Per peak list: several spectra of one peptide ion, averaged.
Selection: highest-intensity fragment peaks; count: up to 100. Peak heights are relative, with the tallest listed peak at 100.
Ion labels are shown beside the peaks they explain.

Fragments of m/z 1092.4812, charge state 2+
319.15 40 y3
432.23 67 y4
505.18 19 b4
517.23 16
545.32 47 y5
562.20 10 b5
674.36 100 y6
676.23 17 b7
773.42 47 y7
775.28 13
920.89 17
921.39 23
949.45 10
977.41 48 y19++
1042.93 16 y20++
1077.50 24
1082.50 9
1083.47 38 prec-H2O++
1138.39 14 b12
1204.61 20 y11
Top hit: VMNC(cam)GGGGSC(cam)GTC(cam)IVEIIDGK
Estimated probability: 99%
Molecular formula: C86H146N26O32S4 | Residues whose order the peaks leave open: N3-C4, G8-C10, G11-T12, C13-I14, D19-K21

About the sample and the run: The sample derives from Zea mays. Ions fragmented via CID.